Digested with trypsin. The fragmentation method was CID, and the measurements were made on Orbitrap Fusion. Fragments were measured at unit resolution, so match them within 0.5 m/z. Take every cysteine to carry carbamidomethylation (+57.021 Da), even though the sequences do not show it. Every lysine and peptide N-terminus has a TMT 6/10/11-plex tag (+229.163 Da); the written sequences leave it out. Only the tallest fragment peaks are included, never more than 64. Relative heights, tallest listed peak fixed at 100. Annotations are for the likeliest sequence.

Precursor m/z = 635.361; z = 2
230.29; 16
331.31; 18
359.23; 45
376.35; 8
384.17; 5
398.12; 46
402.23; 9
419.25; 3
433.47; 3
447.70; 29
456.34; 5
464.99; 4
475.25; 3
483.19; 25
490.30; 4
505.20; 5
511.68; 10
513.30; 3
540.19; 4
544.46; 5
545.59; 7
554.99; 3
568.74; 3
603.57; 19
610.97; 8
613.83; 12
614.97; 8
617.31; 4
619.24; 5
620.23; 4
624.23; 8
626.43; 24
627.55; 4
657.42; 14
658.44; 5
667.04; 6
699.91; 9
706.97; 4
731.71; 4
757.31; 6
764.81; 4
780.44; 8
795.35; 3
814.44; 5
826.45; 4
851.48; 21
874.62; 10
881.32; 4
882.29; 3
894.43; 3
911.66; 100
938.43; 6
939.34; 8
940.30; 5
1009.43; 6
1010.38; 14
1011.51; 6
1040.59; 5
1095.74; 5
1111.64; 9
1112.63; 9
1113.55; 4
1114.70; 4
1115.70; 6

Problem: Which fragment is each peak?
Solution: 911.66 [y9]; 359.23 [b1]; 626.43 [precursor-18^2]; 851.48 [b7]; 603.57 [y5]; 331.31 [a1]; 402.23 [y3-17]; 780.44 [b6]; 1095.74 [b9]; 814.44 [y8]; 490.30 [y4]; 894.43 [y9-17]; 419.25 [y3]; 513.30 [b3]

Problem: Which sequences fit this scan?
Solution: EPGPGLAPFR 99%

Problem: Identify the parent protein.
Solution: Protein kinase domain-containing protein (PAPYR_8411, A0ABQ8UAN9), residues 318 to 327.

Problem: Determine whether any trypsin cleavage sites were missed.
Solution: The peptide contains none.

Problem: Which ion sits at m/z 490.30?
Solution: m/z: 490.30 | Ion: y4 | Description: the last 4 residues (APFR), charge 1+